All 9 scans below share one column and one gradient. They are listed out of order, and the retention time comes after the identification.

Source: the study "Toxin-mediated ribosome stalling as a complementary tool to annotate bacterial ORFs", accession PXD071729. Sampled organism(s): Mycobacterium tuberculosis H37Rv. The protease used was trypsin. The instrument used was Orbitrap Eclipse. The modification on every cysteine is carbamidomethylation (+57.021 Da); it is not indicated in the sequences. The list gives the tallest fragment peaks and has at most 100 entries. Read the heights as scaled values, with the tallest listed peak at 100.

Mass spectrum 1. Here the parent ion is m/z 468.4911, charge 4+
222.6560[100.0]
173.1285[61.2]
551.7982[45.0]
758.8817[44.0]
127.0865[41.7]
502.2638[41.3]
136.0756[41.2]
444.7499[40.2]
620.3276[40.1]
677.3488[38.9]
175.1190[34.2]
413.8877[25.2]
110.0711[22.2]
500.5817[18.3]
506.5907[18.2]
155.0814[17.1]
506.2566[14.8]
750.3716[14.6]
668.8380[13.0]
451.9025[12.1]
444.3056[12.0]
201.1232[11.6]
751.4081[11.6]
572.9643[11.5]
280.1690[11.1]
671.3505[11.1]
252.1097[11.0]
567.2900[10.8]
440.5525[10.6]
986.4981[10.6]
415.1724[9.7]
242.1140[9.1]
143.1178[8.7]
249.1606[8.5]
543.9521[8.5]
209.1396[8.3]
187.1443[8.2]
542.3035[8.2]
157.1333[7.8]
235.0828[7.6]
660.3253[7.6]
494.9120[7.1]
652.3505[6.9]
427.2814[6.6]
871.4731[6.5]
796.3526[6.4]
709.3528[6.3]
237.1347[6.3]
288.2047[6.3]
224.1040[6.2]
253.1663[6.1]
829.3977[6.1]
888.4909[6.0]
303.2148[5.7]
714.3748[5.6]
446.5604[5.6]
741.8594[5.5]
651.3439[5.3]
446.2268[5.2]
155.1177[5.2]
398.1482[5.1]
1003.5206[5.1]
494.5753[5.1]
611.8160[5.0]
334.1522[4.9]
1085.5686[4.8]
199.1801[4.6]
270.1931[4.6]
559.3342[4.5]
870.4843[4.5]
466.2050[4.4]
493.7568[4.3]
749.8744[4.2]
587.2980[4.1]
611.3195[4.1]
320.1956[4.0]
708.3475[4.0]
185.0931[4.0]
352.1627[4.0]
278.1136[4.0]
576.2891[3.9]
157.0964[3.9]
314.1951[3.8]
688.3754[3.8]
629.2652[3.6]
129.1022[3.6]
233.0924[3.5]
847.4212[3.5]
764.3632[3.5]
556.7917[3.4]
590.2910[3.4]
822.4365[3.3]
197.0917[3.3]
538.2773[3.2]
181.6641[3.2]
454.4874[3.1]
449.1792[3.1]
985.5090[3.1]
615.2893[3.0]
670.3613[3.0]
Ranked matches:
1. GPSLYNHVDSLEDLRR | 99%
Fragment annotation:
110.0711,immonium H
127.0865,a(2)
136.0756,immonium Y
155.0814,b(2)
157.0964,int(PS-CO)
173.1285,int(SL-CO)
175.1190,y(1)
185.0931,int(PS)
201.1232,int(SL)
209.1396,int(HV-CO)
222.6560,y(3)(2+)
224.1040,b(3)-H2O
237.1347,int(HV)
242.1140,b(3)
252.1097,int(NH)
270.1931,int(LR)
278.1136,int(YN)
280.1690,y(4)(2+)
314.1951,y(2)-NH3
352.1627,int(HVD)
413.8877,y(10)(3+)
415.1724,int(YNH)
427.2814,y(3)-NH3
444.3056,y(3)
444.7499,y(7)(2+)
451.9025,y(11)(3+)
466.2050,int(NHVD)
502.2638,y(8)(2+)
506.2566,y(12)(3+)
506.5907,y(12)(3+) iso1
542.3035,y(4)-NH3
543.9521,y(13)(3+)
551.7982,y(9)(2+)
559.3342,y(4)
572.9643,y(14)(3+)
611.3195,y(10)-H2O(2+)
611.8160,y(10)-NH3(2+)
620.3276,y(10)(2+)
668.8380,y(11)-NH3(2+)
670.3613,y(5)-H2O
671.3505,y(5)-NH3
677.3488,y(11)(2+)
688.3754,y(5)
749.8744,y(12)-H2O(2+)
750.3716,y(12)-NH3(2+)
758.8817,y(12)(2+)
870.4843,y(7)-H2O
871.4731,y(7)-NH3
888.4909,y(7)
985.5090,y(8)-H2O
986.4981,y(8)-NH3
1003.5206,y(8)
1085.5686,y(9)-NH3
RT: 70.8 min

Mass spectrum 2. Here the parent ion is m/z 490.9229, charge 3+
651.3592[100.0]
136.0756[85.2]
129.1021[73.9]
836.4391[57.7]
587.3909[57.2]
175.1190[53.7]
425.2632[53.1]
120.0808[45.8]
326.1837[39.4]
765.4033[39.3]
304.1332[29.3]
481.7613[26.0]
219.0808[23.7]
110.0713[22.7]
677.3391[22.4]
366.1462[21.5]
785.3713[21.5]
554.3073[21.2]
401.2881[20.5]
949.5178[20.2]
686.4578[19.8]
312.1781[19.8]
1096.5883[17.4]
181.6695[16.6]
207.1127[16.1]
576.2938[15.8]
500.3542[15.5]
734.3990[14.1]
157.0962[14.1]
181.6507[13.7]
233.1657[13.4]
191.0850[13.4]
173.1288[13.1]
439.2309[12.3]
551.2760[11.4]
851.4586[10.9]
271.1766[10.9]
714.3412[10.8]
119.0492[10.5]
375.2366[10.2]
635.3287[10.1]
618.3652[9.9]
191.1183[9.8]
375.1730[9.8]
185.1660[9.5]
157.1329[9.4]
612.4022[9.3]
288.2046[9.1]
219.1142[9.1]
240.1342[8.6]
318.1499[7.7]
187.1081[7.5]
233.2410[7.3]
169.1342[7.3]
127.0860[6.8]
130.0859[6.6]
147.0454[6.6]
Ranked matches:
1. GVM(ox)AFLANPELHR | 99%
Fragment annotation:
110.0713,immonium H
120.0808,immonium F
129.1021,a(2)
157.0962,b(2)
175.1190,y(1)
191.0850,int(M(ox)A-CO)
191.1183,int(AF-CO)
219.0808,int(M(ox)A)
219.1142,int(AF)
240.1342,b(3)-CH4SO
304.1332,b(3)
312.1781,y(2)
318.1499,int(VM(ox)A)
326.1837,y(5)(2+)
366.1462,int(M(ox)AF)
375.1730,b(4)
425.2632,y(3)
554.3073,y(4)
635.3287,b(6)
651.3592,y(5)
765.4033,y(6)
836.4391,y(7)
949.5178,y(8)
1096.5883,y(9)
RT: 74.6 min

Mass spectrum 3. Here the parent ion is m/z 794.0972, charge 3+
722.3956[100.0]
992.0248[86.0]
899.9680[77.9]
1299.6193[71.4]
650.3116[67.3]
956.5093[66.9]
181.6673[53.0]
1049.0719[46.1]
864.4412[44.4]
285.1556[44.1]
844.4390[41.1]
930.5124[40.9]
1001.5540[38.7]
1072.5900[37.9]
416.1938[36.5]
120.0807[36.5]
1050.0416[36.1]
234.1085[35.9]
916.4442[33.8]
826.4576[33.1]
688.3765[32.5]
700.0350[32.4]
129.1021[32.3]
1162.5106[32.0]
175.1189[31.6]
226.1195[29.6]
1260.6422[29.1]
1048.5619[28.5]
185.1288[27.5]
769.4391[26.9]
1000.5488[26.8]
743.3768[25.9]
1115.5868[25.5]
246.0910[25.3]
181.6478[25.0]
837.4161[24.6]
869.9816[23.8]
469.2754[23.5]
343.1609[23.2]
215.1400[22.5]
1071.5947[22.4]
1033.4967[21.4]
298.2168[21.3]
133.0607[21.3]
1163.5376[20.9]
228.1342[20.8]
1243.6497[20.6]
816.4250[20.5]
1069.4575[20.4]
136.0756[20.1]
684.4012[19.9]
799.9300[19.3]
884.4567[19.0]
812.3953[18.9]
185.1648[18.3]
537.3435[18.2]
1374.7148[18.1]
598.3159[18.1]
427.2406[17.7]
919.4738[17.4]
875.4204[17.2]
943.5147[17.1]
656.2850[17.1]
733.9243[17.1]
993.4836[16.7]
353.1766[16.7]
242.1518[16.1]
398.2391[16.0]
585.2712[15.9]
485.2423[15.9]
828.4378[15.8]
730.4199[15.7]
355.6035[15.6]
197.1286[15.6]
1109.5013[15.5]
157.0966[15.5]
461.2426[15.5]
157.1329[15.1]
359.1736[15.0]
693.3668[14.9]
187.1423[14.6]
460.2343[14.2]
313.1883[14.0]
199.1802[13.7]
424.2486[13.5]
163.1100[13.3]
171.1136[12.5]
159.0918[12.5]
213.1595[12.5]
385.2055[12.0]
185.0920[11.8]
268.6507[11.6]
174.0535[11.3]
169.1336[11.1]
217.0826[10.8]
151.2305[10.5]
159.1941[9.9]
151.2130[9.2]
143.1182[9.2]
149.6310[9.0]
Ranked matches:
1. GVQLAIAEAAAAAGHLVDPEHAIR | 99%
Fragment annotation:
129.1021,a(2)
157.0966,b(2)
175.1189,y(1)
285.1556,b(3)
313.1883,int(QLA)
343.1609,int(AEAA)
385.2055,int(AIAE)
398.2391,b(4)
460.2343,y(8)-NH3(2+)
469.2754,b(5)
693.3668,y(13)(2+)
722.3956,y(6)
799.9300,y(16)(2+)
837.4161,y(7)
864.4412,y(17)(2+)
899.9680,y(18)(2+)
919.4738,y(8)-NH3
956.5093,y(19)(2+)
992.0248,y(20)(2+)
1048.5619,y(21)(2+)
1049.0719,y(21)(2+) iso1
1243.6497,y(11)
RT: 108.5 min

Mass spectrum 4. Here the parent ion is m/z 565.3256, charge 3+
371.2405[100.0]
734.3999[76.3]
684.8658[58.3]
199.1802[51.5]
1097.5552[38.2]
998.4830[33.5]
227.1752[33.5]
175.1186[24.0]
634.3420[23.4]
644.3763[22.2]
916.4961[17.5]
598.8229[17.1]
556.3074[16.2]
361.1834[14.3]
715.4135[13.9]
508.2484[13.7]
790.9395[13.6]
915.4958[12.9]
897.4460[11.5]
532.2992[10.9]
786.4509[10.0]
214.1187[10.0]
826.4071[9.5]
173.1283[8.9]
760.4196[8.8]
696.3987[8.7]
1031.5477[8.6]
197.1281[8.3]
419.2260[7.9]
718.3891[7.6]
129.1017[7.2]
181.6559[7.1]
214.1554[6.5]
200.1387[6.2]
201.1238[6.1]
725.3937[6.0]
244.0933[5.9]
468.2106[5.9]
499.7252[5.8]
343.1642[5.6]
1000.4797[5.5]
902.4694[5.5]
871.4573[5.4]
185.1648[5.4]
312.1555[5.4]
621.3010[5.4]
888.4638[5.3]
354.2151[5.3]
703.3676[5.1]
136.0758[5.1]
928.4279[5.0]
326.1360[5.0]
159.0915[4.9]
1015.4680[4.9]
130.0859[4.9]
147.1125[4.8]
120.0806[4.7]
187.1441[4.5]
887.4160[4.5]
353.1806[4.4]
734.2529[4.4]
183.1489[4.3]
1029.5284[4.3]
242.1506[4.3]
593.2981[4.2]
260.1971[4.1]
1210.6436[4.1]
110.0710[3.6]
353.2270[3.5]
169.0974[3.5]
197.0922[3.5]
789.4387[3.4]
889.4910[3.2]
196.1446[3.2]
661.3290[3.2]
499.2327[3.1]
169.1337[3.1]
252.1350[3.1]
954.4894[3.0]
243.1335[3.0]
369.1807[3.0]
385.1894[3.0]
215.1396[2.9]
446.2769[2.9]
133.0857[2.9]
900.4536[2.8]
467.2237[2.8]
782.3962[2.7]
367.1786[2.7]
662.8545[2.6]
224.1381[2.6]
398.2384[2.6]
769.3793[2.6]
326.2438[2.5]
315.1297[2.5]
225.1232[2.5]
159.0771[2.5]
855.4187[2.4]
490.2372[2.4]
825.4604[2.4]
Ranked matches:
1. LLVTAGGTREPIDPVR | 99%
Fragment annotation:
159.0771,int(GT)
169.1337,int(PV-CO)
173.1283,int(VT-CO)
175.1186,y(1)
197.1281,int(PV)
199.1802,a(2)
201.1238,int(VT)
227.1752,b(2)
312.1555,int(DPV)
326.2438,b(3)
353.2270,y(3)-H2O
354.2151,y(3)-NH3
371.2405,y(3)
598.8229,y(11)(2+)
634.3420,y(12)(2+)
684.8658,y(13)(2+)
696.3987,y(6)
725.3937,y(14)-H2O(2+)
734.3999,y(14)(2+)
790.9395,y(15)(2+)
RT: 68.8 min

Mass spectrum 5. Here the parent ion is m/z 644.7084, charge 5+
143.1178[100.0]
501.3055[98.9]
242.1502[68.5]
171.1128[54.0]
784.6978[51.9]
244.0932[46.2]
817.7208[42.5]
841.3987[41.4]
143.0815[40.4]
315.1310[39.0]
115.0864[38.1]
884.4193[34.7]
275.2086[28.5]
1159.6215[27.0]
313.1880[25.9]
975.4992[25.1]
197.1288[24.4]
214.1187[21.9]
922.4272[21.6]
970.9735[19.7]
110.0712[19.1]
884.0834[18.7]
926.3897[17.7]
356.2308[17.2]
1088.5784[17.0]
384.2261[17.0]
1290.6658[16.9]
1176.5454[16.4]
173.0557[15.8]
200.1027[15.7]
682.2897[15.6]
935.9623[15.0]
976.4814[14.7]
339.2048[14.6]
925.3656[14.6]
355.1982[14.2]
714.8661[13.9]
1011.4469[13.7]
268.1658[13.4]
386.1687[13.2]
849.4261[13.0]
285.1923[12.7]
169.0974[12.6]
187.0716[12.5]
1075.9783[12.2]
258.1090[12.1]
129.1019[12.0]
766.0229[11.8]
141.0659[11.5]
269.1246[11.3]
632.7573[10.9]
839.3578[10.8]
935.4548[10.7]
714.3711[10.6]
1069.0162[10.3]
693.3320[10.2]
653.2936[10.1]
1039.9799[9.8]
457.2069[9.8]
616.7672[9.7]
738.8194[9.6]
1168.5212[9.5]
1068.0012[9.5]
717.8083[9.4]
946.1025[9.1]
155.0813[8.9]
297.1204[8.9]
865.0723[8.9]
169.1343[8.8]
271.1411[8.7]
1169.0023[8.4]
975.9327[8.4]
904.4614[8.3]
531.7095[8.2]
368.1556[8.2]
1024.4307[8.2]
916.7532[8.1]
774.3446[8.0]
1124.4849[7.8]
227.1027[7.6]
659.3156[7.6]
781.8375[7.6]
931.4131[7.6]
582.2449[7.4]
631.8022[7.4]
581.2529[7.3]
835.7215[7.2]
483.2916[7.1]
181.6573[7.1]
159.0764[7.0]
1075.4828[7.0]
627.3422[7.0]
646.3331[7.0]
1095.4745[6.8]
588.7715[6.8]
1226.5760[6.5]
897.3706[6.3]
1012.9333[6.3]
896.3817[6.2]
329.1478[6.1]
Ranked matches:
1. GLAAAADGAAVGCGHAGDGNVHMAIACKDPEKK | 99%
Fragment annotation:
110.0712,immonium H
115.0864,int(AA-CO)
129.1019,y(1)-H2O
143.0815,int(AA)
143.1178,a(2)
159.0764,int(AD-CO)
171.1128,b(2)
173.0557,int(DG)
187.0716,int(AD)
200.1027,int(GAA)
214.1187,int(NV)
227.1027,int(PE)
242.1502,b(3)
244.0932,int(ADG)
258.1090,int(AAD)
271.1411,int(GNV)
275.2086,y(2)
285.1923,a(4)
313.1880,b(4)
315.1310,int(AADG)
329.1478,int(AAAD)
355.1982,int(PEK)
356.2308,a(5)
384.2261,b(5)
386.1687,int(DGNV)
483.2916,y(4)-H2O
501.3055,y(4)
693.3320,y(19)(3+)
714.3711,y(12)(2+)
714.8661,y(12)(2+) iso1
784.6978,y(22)(3+)
817.7208,y(23)(3+)
841.3987,y(24)(3+)
849.4261,y(15)(2+)
865.0723,y(25)(3+)
884.0834,y(26)(3+)
884.4193,y(26)(3+) iso1
904.4614,y(7)
922.4272,y(27)(3+)
935.4548,y(17)(2+)
935.9623,y(17)(2+) iso1
946.1025,y(28)(3+)
970.9735,y(18)(2+)
975.4992,y(8)
1068.0012,y(20)(2+)
1088.5784,y(9)
1159.6215,y(10)
1176.5454,y(22)(2+)
1290.6658,y(11)
RT: 58.4 min

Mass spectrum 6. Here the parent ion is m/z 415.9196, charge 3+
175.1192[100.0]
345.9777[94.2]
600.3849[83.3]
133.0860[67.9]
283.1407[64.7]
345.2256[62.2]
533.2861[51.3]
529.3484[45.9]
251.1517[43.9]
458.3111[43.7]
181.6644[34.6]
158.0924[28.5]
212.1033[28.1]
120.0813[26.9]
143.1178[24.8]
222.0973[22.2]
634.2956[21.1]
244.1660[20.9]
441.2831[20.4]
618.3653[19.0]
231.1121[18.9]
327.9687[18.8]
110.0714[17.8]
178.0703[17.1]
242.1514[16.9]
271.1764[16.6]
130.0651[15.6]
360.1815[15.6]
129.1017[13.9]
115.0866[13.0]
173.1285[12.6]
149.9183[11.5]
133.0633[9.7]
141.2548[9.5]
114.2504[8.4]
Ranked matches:
1. LHPNAIAALGIR | 99%
Fragment annotation:
110.0714,immonium H
158.0924,y(1)-NH3
175.1192,y(1)
212.1033,int(PN)
242.1514,int(ALG)
251.1517,b(2)
271.1764,y(2)-NH3
283.1407,int(PNA)
345.2256,y(3)
441.2831,y(4)-NH3
458.3111,y(4)
529.3484,y(5)
533.2861,b(5)
600.3849,y(6)
RT: 77.2 min

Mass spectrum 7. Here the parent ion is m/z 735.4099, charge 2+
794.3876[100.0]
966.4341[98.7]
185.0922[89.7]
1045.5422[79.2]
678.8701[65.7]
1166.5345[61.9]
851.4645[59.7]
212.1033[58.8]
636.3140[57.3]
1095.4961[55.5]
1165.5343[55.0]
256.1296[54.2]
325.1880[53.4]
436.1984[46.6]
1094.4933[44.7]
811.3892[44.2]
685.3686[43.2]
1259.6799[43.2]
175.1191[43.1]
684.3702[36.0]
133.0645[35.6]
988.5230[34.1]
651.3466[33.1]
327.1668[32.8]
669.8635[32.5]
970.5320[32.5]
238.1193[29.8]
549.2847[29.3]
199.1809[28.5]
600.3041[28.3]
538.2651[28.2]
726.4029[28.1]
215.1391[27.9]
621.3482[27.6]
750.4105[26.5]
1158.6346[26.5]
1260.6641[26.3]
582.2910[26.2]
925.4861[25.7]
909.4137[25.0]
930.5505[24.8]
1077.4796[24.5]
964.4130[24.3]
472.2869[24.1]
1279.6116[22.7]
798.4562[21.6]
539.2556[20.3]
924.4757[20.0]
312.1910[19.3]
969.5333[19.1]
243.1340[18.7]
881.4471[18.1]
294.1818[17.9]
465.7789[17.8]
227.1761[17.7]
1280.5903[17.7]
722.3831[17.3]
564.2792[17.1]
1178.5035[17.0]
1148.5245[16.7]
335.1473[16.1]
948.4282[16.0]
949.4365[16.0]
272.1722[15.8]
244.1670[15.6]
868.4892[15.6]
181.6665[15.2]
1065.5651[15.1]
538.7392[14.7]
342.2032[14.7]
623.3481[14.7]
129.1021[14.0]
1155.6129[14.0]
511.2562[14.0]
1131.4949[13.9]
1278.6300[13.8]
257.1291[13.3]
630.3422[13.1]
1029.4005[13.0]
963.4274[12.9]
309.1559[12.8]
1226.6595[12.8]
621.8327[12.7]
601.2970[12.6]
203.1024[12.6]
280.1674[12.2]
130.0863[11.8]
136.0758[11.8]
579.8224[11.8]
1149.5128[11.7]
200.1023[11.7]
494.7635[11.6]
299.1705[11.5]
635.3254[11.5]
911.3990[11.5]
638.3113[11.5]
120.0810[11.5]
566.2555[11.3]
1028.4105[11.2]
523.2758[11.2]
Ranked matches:
1. LPTLGHTEYAVIR | 99%
Fragment annotation:
136.0758,immonium Y
175.1191,y(1)
294.1818,b(3)-H2O
312.1910,b(3)
494.7635,y(8)(2+)
523.2758,y(9)(2+)
579.8224,y(10)(2+)
621.8327,y(11)-NH3(2+)
630.3422,y(11)(2+)
669.8635,y(12)-H2O(2+)
678.8701,y(12)(2+)
726.4029,prec-H2O(2+)
750.4105,y(6)
851.4645,y(7)
988.5230,y(8)
1045.5422,y(9)
1158.6346,y(10)
1259.6799,y(11)
Another precursor seems to contribute: TTAPSAAPNILAQGDGTSITCR [z=3] - b(2) 203.1024, y(2) 335.1473, y(3) 436.1984, y(4) 549.2847, b(7) 600.3041, y(5) 636.3140, y(7) 794.3876, y(8) 909.4137, b(10) 924.4757, y(9) 966.4341, y(10) 1094.4933, y(11) 1165.5343
RT: 75.3 min

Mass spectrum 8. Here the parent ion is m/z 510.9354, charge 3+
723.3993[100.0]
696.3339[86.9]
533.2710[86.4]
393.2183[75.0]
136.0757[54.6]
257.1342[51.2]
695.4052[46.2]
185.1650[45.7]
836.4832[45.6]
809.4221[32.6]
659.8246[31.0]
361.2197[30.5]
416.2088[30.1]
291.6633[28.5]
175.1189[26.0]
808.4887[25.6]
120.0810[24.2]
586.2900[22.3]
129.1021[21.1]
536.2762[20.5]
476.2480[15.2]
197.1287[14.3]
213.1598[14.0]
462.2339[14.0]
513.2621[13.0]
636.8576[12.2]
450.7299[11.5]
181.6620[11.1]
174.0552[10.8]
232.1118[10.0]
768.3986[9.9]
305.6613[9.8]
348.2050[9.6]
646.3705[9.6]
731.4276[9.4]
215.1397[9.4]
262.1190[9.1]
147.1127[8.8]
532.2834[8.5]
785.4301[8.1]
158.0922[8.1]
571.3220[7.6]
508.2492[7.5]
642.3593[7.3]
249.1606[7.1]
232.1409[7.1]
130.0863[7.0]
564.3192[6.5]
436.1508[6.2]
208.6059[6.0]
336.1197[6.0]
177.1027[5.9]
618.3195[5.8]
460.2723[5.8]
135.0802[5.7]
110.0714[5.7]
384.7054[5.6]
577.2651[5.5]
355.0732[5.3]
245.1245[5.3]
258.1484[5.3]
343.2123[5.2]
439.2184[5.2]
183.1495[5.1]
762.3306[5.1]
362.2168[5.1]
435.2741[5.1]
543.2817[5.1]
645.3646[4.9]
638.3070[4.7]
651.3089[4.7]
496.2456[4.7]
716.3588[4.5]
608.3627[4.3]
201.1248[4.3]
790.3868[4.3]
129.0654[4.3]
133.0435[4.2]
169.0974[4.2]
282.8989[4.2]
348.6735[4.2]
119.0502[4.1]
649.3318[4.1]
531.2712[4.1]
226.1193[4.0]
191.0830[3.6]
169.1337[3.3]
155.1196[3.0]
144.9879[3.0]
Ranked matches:
1. VIFGVDDPEEVRR | 99%
Fragment annotation:
120.0810,immonium F
158.0922,y(1)-NH3
175.1189,y(1)
185.1650,a(2)
213.1598,b(2)
384.7054,y(6)-NH3(2+)
393.2183,y(6)(2+)
450.7299,y(7)(2+)
508.2492,y(8)(2+)
586.2900,y(10)(2+)
651.3089,y(11)-NH3(2+)
659.8246,y(11)(2+)
716.3588,y(12)(2+)
768.3986,y(6)-NH3
785.4301,y(6)
RT: 68.4 min

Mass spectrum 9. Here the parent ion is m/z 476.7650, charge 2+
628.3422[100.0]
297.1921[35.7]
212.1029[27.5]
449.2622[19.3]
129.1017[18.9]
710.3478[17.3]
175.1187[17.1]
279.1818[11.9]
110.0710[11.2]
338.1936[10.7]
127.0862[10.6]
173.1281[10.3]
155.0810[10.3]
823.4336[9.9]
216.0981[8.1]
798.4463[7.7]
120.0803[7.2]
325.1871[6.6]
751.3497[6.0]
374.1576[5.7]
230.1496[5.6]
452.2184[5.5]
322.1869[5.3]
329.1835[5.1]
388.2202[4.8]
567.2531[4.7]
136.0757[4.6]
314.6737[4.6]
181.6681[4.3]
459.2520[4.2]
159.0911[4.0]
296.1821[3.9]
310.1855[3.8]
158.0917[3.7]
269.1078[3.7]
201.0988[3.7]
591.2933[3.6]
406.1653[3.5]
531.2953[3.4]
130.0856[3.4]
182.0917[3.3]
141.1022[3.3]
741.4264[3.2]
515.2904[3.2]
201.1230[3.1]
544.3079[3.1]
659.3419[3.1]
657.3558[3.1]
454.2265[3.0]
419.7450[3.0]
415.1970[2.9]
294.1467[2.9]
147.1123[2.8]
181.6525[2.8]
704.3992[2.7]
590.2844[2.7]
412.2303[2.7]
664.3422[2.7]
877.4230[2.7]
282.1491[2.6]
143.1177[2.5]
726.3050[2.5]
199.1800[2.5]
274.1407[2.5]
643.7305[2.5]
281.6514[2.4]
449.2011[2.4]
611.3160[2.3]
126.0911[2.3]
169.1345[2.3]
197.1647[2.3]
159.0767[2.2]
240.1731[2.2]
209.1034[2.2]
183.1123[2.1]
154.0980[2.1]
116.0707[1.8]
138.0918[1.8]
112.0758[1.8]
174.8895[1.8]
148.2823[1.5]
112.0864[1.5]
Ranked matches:
1. GPGIPVQER | 99%
Fragment annotation:
112.0864,immonium R-NH3
127.0862,a(2)
155.0810,b(2)
158.0917,y(1)-NH3
175.1187,y(1)
212.1029,b(3)
297.1921,a(4)
314.6737,y(5)(2+)
325.1871,b(4)
415.1970,y(3)-NH3
454.2265,int(PVQE)
611.3160,y(5)-NH3
628.3422,y(5)
741.4264,y(6)
798.4463,y(7)
RT: 42.8 min